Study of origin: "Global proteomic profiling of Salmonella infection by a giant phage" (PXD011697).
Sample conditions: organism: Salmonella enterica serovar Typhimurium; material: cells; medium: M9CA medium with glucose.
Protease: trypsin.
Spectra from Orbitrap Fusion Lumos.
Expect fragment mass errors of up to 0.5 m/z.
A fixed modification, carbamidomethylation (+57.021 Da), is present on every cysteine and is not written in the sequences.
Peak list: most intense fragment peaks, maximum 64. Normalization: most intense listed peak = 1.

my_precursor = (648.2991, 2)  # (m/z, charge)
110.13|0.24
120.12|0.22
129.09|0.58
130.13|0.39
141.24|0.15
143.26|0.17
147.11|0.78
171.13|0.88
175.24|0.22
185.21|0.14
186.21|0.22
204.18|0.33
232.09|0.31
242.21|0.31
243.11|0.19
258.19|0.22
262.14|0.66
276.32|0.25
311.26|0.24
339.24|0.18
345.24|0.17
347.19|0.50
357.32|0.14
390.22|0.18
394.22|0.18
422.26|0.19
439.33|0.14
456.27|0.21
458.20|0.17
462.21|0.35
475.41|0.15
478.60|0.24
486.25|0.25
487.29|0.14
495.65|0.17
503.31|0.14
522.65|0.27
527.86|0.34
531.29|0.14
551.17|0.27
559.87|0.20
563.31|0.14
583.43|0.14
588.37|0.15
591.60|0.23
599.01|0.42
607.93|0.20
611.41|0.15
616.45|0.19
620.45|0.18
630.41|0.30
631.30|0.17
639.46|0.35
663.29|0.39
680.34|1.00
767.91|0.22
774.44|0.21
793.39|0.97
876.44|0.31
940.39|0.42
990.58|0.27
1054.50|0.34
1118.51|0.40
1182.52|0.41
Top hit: IGANM[Oxidation]IW[Dioxidation]DAEK
ID confidence: fairly confident
Competing matches: none close
Modifications: oxidation on M5 and dioxidation on W7; Monoisotopic mass: 1294.5864 Da; Precursor error: -2.1 ppm; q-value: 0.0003; Residues whose order the peaks leave open: A9-E10
What each peak is:
110.13|0.24 [?]
120.12|0.22 [?]
129.09|0.58 [y1-H2O]
130.13|0.39 [?]
141.24|0.15 [?]
143.26|0.17 [a2]
147.11|0.78 [y1]
171.13|0.88 [b2]
175.24|0.22 [?]
185.21|0.14 [?]
186.21|0.22 [?]
204.18|0.33 [?]
232.09|0.31 [?]
242.21|0.31 [b3]
243.11|0.19 [?]
258.19|0.22 [y2-H2O]
262.14|0.66 [?]
276.32|0.25 [?]
311.26|0.24 [?]
339.24|0.18 [b4-NH3]
345.24|0.17 [?]
347.19|0.50 [y3]
357.32|0.14 [?]
390.22|0.18 [?]
394.22|0.18 [?]
422.26|0.19 [?]
439.33|0.14 [?]
456.27|0.21 [?]
458.20|0.17 [?]
462.21|0.35 [y4]
475.41|0.15 [?]
478.60|0.24 [?]
486.25|0.25 [b5-NH3]
487.29|0.14 [?]
495.65|0.17 [?]
503.31|0.14 [b5]
522.65|0.27 [?]
527.86|0.34 [y8(2+)]
531.29|0.14 [?]
551.17|0.27 [?]
559.87|0.20 [?]
563.31|0.14 [y9(2+)]
583.43|0.14 [?]
588.37|0.15 [a6]
591.60|0.23 [?]
599.01|0.42 [?]
607.93|0.20 [?]
611.41|0.15 [?]
616.45|0.19 [b6]
620.45|0.18 [?]
630.41|0.30 [?]
631.30|0.17 [?]
639.46|0.35 [prec-H2O(2+)]
663.29|0.39 [?]
680.34|1.00 [y5]
767.91|0.22 [?]
774.44|0.21 [?]
793.39|0.97 [y6]
876.44|0.31 [?]
940.39|0.42 [y7]
990.58|0.27 [?]
1054.50|0.34 [y8]
1118.51|0.40 [?]
1182.52|0.41 [y10]